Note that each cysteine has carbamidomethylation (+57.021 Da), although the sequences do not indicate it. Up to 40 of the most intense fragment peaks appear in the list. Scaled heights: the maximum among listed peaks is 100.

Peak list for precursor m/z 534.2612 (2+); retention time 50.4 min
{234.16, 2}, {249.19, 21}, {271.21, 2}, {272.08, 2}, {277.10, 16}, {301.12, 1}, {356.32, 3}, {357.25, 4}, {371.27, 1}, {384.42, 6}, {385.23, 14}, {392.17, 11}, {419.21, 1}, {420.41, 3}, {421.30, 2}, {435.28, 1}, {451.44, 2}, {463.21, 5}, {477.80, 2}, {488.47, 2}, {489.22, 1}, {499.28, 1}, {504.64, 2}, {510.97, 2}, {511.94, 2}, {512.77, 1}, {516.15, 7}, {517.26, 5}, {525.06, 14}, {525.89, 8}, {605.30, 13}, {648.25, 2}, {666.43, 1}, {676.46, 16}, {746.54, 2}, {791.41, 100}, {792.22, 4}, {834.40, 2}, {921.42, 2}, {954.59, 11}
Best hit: IYDAANWSK
Match probability: 0.99
Modifications: none | Molecular formula: C49H70N12O15 | Theoretical neutral mass: 1066.5084 Da | Precursor error: -0.5 ppm | Explained intensity: 75% | Bonds covered: 7 of 8 | Residues the ladder does not order: A5-N6
What each peak is: y7 (791.41) | a2 (249.19) | y6 (676.46) | b2 (277.10) | p-H2O++ (525.06) | y5 (605.30) | b3 (392.17) | y8 (954.59) | b4 (463.21) | y7 iso1 (792.22) | y3 (420.41) | y8++ (477.80) | y2 (234.16) | b8 (921.42) | b7 (834.40)

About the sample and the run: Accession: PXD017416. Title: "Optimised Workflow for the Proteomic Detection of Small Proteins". This sample is of Bacillus subtilis subsp. subtilis str. 168 origin. Conditions of this sample: strain: 168 trp+; material: cells; extract: trypsin digest; method: LTQ Orbitrap Elite, CID. Protease for the digest: trypsin. Fragmentation | CID. Fragments were measured at unit resolution, so match them within 0.5 m/z.